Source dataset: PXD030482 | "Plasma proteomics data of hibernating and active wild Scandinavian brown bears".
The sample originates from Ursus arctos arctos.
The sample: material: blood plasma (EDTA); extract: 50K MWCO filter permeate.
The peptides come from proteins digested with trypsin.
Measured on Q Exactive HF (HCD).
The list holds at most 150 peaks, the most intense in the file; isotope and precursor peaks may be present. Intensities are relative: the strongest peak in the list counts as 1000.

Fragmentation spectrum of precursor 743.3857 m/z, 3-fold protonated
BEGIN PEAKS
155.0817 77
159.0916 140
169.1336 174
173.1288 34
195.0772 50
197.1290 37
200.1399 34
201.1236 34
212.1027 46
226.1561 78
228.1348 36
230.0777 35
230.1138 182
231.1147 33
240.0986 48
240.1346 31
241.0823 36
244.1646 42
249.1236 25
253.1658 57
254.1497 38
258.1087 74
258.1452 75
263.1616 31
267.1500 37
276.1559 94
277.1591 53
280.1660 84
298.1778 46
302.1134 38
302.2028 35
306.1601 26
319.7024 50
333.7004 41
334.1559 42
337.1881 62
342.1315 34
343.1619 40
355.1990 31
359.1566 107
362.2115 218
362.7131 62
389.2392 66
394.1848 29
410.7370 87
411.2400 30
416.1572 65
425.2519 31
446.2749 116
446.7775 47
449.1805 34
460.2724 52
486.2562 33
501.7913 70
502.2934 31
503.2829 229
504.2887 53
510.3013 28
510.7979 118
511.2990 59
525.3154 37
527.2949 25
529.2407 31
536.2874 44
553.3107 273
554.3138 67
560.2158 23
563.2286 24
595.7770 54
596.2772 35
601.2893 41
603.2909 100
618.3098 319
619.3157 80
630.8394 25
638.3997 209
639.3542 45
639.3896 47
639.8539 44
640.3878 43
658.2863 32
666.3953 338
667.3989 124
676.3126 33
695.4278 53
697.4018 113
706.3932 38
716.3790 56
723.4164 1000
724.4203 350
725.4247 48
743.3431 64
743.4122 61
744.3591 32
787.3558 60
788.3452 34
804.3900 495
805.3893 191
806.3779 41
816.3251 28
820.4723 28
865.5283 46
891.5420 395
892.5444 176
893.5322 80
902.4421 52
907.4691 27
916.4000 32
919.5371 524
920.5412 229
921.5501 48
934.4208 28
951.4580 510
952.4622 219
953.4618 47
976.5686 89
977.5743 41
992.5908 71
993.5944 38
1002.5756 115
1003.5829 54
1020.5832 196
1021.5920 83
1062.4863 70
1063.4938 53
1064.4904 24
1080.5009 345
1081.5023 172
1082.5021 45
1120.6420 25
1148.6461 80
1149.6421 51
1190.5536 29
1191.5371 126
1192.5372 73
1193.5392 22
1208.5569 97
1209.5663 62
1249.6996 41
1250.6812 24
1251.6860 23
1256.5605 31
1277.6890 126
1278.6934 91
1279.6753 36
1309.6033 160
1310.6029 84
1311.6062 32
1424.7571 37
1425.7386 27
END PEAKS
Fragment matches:
  276.1559 y2
  389.2392 y3
  503.2829 y4
  618.3098 y5
  804.3900 y6
  951.4580 y7
  1080.5009 y8
  1208.5569 y9
  1309.6033 y10
  902.4421 y15^2
  425.2519 b3
  553.3107 b4
  666.3953 b5
  333.7004 b5^2
  723.4164 b6
  362.2115 b6^2
  820.4723 b7
  410.7370 b7^2
  919.5371 b8
  460.2724 b8^2
  1020.5832 b9
  510.7979 b9^2
  1148.6461 b10
  1277.6890 b11
  1424.7571 b12
  258.1452 y2-H2O
  486.2562 y4-NH3
  601.2893 y5-NH3
  787.3558 y6-NH3
  394.1848 y6-NH3^2
  1062.4863 y8-H2O
  1190.5536 y9-H2O
  1191.5371 y9-NH3
  595.7770 y9-H2O^2
  536.2874 b4-NH3
  706.3932 b6-NH3
  1002.5756 b9-H2O
  501.7913 b9-H2O^2
  630.8394 b11-NH3^2
  525.3154 a4
  638.3997 a5
  891.5420 a8
  992.5908 a9
  1120.6420 a10
  1249.6996 a11
  155.0817 int(GP)
  169.1336 int(PV-CO)
  173.1288 int(VT-CO)
  197.1290 int(PV)
  200.1399 int(NL-CO)
  201.1236 int(VT)
  212.1027 int(TQ-H2O)
  228.1348 int(NL)
  230.0777 int(DN)
  230.1138 int(TQ)
  240.0986 int(EQ-H2O)
  254.1497 int(GPV)
  258.1087 int(EQ)
  280.1660 int(PVT-H2O)
  298.1778 int(PVT)
  302.1134 int(WD)
  306.1601 int(FW-CO)
  334.1559 int(FW)
  343.1619 int(DNL)
  355.1990 int(GPVT)
  359.1566 int(TQE)
  416.1572 int(WDN)
  449.1805 int(FWD)
  527.2949 int(REQI)
  529.2407 int(WDNL)
  563.2286 int(FWDN)
  159.0916 immonium W
  231.1147 int(TQ) iso1
  362.7131 b6^2 iso1
  411.2400 b7^2 iso1
  502.2934 b9-H2O^2 iso1
  504.2887 y4 iso1
  511.2990 b9^2 iso1
  554.3138 b4 iso1
  596.2772 y9-H2O^2 iso1
  619.3157 y5 iso1
  667.3989 b5 iso1
  724.4203 b6 iso1
  725.4247 b6 iso2
  805.3893 y6 iso1
  892.5444 a8 iso1
  920.5412 b8 iso1
  921.5501 b8 iso2
  952.4622 y7 iso1
  953.4618 y7 iso2
  993.5944 a9 iso1
  1003.5829 b9-H2O iso1
  1021.5920 b9 iso1
  1063.4938 y8-H2O iso1
  1064.4904 y8-H2O iso2
  1081.5023 y8 iso1
  1082.5021 y8 iso2
  1149.6421 b10 iso1
  1192.5372 y9-NH3 iso1
  1193.5392 y9-NH3 iso2
  1209.5663 y9 iso1
  1278.6934 b11 iso1
  1310.6029 y10 iso1
  1311.6062 y10 iso2
Potential peptides:
1. (+26.02)-LREQIGPVTQEFWDNLEK	moderate, 65%
2. another sequence or form	very low, 35%
Neutral mass: 2227.135 Da